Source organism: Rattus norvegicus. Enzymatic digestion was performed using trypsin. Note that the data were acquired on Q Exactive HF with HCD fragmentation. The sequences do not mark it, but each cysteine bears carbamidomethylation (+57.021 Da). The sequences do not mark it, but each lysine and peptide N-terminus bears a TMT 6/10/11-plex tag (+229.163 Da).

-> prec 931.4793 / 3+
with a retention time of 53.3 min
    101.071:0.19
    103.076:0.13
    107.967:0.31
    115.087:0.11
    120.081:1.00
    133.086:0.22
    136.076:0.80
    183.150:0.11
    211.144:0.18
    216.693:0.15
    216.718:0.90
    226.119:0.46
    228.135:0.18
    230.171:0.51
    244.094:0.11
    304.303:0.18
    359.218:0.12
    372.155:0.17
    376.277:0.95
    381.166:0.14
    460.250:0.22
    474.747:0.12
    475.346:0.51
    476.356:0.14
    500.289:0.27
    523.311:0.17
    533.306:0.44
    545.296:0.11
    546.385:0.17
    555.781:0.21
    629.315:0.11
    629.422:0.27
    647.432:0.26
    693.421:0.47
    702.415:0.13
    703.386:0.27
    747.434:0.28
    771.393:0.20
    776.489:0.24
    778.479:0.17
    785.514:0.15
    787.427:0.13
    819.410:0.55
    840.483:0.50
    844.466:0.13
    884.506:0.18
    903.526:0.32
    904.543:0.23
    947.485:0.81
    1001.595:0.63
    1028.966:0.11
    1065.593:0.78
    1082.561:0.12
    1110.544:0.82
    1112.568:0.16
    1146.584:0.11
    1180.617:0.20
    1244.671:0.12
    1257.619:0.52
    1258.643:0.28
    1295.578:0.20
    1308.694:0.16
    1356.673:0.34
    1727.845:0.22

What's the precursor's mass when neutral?
2791.416 Da = 3 × (m/z − 1.00728).

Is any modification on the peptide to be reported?
Yes, namely oxidation on M19.

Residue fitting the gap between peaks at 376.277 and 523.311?
The spacing comes out at 147.034. That corresponds to methionine (M) with oxidation, residue mass 147.035.

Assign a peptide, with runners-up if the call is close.
- EWTGPFYFVQGADPQFGLM(ox)K, probability 99%

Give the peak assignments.
120.081 [F immonium] | 376.277 [y1] | 1110.544 [b7] | 947.485 [b6] | 136.076 [Y immonium] | 1065.593 [y7] | 1001.595 [y7-CH4SO] | 1257.619 [b8] | 230.171 [tag ion] | 840.483 [y5] | 693.421 [y4] | 226.119 [internal PQ] | 533.306 [y7²⁺] | 1356.673 [b9] | 629.422 [y4-CH4SO] | 776.489 [y5-CH4SO] | 904.543 [y6-CH4SO] | 1727.845 [b13] | 1180.617 [y8] | 101.071 [Q immonium] | 228.135 [internal VQ] | 372.155 [internal QGAD] | 523.311 [y2] | 1308.694 [y10] | 359.218 [b1] | 545.296 [b2] | 244.094 [internal GAD]

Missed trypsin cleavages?
The peptide contains none.

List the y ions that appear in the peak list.
y1, y2, y4, y5, y7, y8 and y10.

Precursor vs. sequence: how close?
Error +2.7 ppm vs. calculated m/z 931.4768.

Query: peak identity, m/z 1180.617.
m/z 1180.617 is identified as y8, representing the last 8 residues (DPQFGLMK), charge 1+.